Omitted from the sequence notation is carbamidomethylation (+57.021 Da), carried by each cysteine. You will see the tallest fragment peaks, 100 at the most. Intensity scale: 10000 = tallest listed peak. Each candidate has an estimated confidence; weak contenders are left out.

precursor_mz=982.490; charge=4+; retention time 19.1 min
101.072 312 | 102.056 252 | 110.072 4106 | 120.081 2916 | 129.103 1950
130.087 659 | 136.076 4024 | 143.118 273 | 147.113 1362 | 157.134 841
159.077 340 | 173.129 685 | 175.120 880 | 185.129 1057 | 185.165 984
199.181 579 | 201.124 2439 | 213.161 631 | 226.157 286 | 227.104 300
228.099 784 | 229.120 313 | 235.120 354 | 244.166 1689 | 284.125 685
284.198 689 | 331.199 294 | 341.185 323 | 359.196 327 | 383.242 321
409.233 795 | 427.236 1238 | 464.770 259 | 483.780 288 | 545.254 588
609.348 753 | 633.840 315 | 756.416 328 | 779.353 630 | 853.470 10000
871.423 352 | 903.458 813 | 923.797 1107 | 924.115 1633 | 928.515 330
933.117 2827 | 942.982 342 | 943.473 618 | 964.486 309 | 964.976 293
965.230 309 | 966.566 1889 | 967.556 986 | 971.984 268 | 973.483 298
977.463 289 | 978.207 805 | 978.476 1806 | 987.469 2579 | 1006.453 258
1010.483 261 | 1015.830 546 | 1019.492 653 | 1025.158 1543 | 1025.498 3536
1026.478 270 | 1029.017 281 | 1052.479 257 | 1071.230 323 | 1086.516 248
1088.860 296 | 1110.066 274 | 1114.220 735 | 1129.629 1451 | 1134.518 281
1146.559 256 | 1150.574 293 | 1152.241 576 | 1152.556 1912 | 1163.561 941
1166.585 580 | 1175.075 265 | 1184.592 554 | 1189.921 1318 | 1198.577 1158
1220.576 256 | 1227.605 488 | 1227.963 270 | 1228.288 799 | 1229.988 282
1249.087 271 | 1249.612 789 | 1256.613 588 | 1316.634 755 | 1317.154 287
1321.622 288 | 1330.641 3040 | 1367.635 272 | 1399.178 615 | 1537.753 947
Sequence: ASSIIDELFQDRFFTREPQDTYHYLPFSLPHR with an M+1 precursor
Probability: 90%
Bonds covered: 15 of 31
Species: Homo sapiens
Neutral mass: 3925.931 Da (M+1 peak)
Residues whose order the peaks leave open: D6-D20, S28-L29, P30-H31
Ions assigned:
m/z 853.470: y7
m/z 110.072: imm. H
m/z 136.076: imm. Y
m/z 1025.498: b25(3+) iso1
m/z 1330.641: b22(2+)
m/z 120.081: imm. F
m/z 933.117: b23(3+)
m/z 987.469: b24(3+)
m/z 201.124: int. SI
m/z 966.566: y8
m/z 1025.158: b25(3+)
m/z 1129.629: y9
m/z 1189.921: y28(3+)
m/z 427.236: y7(2+)
m/z 1198.577: b20(2+)
m/z 175.120: y1
m/z 409.233: y3
m/z 228.099: b3-H2O
m/z 609.348: y5
m/z 173.129: int. SI-CO
m/z 1019.492: b17-H2O(2+)
m/z 1399.178: b23(2+)
m/z 1256.613: y30(3+)
m/z 1152.241: y27(3+)
m/z 1227.605: y29(3+)
m/z 235.120: int. PH
m/z 159.077: b2
m/z 756.416: y6
m/z 359.196: b4
m/z 341.185: b4-H2O
m/z 633.840: y10(2+)
m/z 229.120: int. ID
m/z 101.072: imm. Q
m/z 964.486: y31(4+)
m/z 227.104: int. EP
m/z 331.199: a4
m/z 483.780: y8(2+)
m/z 1321.622: b22-H2O(2+)
m/z 1249.087: b21(2+)
m/z 102.056: imm. E

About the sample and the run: The sample was prepared from Homo sapiens. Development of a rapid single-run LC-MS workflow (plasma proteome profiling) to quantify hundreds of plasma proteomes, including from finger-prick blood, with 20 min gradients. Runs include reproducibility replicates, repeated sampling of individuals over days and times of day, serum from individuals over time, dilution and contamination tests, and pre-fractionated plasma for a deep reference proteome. The protein sample was treated with trypsin for digestion. How were the ions fragmented? By HCD.